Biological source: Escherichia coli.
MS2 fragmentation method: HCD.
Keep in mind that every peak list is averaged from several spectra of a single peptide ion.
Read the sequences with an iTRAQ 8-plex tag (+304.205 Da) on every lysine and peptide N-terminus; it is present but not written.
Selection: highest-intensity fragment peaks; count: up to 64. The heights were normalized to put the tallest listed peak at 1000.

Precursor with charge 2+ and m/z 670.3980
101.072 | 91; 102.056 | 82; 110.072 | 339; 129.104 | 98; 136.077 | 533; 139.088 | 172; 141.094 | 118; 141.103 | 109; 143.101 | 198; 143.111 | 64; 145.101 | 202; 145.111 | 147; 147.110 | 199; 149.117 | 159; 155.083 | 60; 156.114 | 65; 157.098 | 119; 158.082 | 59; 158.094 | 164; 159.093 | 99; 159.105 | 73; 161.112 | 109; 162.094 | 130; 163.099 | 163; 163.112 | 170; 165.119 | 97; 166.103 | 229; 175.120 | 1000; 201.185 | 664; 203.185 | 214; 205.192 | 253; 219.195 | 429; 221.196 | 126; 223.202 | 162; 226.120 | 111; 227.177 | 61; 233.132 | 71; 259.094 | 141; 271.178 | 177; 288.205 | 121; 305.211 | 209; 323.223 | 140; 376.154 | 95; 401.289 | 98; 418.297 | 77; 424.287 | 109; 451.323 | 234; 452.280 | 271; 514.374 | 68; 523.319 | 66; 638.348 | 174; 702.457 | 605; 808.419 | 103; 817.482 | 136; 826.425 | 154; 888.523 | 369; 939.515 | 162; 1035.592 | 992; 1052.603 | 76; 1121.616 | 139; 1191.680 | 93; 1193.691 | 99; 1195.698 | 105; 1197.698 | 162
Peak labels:
mz,ion
175.120,y1
288.205,y2
401.289,y3
514.374,y4
702.457,y6
817.482,y7
888.523,y8
452.280,b1
523.319,b2
638.348,b3
826.425,b5
939.515,b6
1052.603,b7
158.094,y1-NH3
271.178,y2-NH3
808.419,b5-H2O
424.287,a1
305.211,whole tag
Putative peptide: FADSTLIIR
Posterior probability: 0.99
Other candidates: none
Chemical formula: C54[13C]7H102N15[15N]O17; Theoretical neutral mass: 1338.7814 Da; Explained intensity: 33%; Organism: Escherichia coli; Residues whose order the peaks leave open: S4-T5